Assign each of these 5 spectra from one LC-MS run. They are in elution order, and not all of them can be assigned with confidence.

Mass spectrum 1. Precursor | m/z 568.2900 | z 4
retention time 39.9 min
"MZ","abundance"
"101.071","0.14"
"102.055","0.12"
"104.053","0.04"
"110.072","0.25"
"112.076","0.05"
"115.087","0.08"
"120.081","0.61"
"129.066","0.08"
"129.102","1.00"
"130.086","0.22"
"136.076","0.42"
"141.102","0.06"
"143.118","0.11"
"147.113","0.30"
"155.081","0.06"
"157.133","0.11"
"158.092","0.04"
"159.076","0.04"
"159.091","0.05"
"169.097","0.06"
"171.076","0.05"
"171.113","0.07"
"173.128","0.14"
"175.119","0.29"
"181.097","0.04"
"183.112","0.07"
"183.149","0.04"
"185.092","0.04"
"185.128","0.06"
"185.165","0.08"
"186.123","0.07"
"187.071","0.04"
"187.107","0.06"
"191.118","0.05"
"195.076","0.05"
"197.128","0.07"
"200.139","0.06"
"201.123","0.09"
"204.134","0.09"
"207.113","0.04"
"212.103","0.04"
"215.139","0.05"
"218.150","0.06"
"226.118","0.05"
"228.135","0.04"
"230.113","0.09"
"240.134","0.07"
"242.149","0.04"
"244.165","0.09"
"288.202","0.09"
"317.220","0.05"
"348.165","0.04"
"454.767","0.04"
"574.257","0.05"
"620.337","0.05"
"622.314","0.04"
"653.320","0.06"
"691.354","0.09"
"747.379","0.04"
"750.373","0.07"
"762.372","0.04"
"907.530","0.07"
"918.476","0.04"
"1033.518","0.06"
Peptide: KTC(+57.02)TTVAFTQVN(+0.98)SEDKGALAK, probability 80%; alternatively KTC(+57.02)TTVAFTQ(+0.98)VNSEDKGALAK, probability 5%
Peak assignments for the leading candidate:
129.102 y1-H2O
120.081 imm. F
147.113 y1
130.086 y1-NH3
101.071 imm. Q
102.055 imm. E
691.354 b6
201.123 y2-NH3
218.150 y2
200.139 y2-H2O
1033.518 y10
574.257 b5-H2O
622.314 y12-NH3++
918.476 y9
762.372 b7
242.149 internal GAL

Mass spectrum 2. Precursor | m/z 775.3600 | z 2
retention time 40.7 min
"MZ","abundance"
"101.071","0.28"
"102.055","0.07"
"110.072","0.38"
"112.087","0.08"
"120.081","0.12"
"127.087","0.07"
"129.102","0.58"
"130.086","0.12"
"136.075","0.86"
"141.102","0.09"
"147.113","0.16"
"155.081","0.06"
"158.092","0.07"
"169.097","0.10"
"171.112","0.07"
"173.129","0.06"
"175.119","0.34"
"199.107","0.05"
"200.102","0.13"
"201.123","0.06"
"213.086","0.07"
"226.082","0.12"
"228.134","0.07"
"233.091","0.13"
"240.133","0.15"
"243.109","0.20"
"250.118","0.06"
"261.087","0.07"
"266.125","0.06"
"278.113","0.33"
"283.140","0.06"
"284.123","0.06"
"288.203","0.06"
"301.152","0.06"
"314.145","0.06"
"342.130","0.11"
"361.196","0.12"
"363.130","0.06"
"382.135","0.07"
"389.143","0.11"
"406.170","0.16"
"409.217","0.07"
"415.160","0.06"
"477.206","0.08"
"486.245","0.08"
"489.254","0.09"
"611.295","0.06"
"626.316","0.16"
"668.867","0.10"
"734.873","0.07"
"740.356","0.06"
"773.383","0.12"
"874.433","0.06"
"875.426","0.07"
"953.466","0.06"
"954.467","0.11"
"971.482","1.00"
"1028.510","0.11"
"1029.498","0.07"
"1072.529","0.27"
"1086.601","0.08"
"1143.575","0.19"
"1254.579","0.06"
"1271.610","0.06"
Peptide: YNQATPTFHQWR selected as M+1, probability 90%
Share of listed intensity explained: 67%
Order taken from the database: Y1-N2
Peak assignments:
971.482 y7
136.075 imm. Y
110.072 imm. H
175.119 y1
278.113 b2
101.071 imm. Q
1072.529 y8
243.109 internal NQ
1143.575 y9
626.316 y4
406.170 b3
200.102 internal QA
773.383 y5
361.196 y2
120.081 imm. F
389.143 b3-NH3
954.467 y7-NH3
489.254 y3
112.087 imm. R-NH3
486.245 y7++
477.206 b4
261.087 b2-NH3
158.092 y1-NH3
171.112 internal TP-CO
283.140 internal QAT-H2O
874.433 y6
266.125 internal HQ
611.295 internal PTFHQ
314.145 internal NQA
1271.610 y10
250.118 a2
1254.579 y10-NH3
301.152 internal QAT
953.466 y7-H2O
199.107 internal TP

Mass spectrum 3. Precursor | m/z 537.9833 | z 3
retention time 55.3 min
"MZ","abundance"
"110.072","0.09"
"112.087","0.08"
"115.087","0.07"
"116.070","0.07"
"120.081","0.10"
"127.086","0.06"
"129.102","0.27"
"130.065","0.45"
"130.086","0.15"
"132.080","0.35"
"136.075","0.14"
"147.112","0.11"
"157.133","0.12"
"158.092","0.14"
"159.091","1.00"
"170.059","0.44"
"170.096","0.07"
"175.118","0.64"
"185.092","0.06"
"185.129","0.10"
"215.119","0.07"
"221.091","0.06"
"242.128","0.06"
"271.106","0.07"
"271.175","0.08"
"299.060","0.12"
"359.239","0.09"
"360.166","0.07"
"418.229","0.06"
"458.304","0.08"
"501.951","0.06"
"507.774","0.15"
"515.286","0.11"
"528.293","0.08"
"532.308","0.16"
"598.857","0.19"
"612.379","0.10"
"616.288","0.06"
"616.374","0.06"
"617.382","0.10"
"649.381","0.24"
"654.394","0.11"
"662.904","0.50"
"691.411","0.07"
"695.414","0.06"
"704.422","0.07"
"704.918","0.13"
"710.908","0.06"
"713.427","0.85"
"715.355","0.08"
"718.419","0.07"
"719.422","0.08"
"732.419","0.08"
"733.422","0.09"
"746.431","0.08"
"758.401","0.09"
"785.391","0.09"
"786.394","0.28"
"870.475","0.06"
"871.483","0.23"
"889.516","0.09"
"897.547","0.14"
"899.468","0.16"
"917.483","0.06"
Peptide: WTTAVRPLRLPSSK, probability 90%
Precursor error: +1.5 ppm
Share of listed intensity explained: 38%
Order taken from the database: A4-R6, P7-L10, P11-S13
Peak assignments:
159.091 imm. W
713.427 y13++
662.904 y12++
129.102 y1-H2O
532.308 parent-NH3+++
130.086 y1-NH3
897.547 y8
704.918 y13-NH3++
147.112 y1
654.394 y12-NH3++
612.379 y11++
733.422 b13++
112.087 imm. R-NH3
704.422 y13-H2O++
418.229 y4

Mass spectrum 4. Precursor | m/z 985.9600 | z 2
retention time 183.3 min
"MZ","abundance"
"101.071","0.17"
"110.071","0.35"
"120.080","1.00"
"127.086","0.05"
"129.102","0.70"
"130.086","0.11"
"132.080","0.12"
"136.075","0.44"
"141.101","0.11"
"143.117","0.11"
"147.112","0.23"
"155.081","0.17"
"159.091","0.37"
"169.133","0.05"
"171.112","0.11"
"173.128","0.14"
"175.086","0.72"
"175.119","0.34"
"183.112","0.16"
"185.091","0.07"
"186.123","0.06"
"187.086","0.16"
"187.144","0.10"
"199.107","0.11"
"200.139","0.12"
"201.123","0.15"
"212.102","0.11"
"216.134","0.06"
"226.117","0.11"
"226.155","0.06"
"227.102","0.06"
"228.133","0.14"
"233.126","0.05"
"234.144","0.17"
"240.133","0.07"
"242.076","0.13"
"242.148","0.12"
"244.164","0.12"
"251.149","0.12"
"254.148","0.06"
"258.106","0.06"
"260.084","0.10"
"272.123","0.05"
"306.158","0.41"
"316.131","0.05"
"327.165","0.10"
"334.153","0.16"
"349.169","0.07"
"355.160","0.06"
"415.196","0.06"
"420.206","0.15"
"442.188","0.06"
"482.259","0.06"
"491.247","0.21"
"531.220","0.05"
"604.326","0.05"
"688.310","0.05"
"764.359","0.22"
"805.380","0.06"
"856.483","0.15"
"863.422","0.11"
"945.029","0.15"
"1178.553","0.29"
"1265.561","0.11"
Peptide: FWN(+0.98)GSLSPSMVC(+57.02)LAADSK, probability 60%; alternatively FWNGSLSPSMVC(+57.02)LAADSK selected as M+1, probability 25%
Peak assignments for the leading candidate:
120.080 imm. F
129.102 y1-H2O
306.158 a2
159.091 imm. W
1178.553 y11
147.112 y1
764.359 y7
491.247 y5
234.144 y2
334.153 b2
420.206 y4
242.076 internal N(+0.98)GS-H2O
130.086 y1-NH3
863.422 y8
260.084 internal N(+0.98)GS
349.169 y3
216.134 y2-H2O
415.196 internal PSMV
258.106 internal AAD
272.123 internal SPS
316.131 internal PSM
604.326 y6
688.310 b6-H2O

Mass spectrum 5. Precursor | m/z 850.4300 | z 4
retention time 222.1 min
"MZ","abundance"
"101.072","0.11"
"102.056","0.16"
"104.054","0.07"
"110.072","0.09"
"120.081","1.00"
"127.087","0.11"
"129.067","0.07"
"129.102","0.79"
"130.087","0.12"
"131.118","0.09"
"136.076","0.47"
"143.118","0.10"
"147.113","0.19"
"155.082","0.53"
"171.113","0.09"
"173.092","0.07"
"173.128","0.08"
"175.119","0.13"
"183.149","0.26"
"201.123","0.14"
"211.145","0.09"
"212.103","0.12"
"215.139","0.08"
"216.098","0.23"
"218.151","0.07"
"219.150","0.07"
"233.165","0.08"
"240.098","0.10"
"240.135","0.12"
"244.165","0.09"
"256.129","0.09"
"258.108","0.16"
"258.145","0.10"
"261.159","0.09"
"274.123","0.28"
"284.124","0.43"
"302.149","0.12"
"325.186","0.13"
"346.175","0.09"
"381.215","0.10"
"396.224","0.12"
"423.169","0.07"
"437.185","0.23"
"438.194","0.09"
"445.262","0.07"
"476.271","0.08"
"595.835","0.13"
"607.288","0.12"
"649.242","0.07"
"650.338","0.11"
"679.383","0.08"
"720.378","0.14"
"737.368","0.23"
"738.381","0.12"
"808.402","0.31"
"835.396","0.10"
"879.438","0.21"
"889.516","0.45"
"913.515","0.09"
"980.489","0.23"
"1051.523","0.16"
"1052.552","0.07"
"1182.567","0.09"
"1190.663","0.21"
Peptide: SQGEKEM(+15.99)YTLGITNFPIPGEPGFPLNAIYAK, probability 60%; alternatively other, probability 40%
Peak assignments:
120.081 imm. F
129.102 y1-H2O
136.076 imm. Y
889.516 y8
284.124 internal PGE
216.098 b2
1190.663 y11
147.113 y1
102.056 imm. E
201.123 y2-NH3
595.835 y11++
325.186 internal PLN
396.224 internal PLNA
130.087 y1-NH3
302.149 internal PGF
101.072 imm. Q
381.215 y3
679.383 y6
104.054 imm. M
218.151 y2
445.262 y8++

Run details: The sample was obtained from Homo sapiens. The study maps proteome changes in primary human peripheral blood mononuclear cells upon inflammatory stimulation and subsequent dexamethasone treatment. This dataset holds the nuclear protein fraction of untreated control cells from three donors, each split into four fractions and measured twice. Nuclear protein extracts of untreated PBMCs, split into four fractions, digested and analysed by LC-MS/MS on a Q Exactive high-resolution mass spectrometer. Digestion: trypsin. Precursor fragmentation: HCD.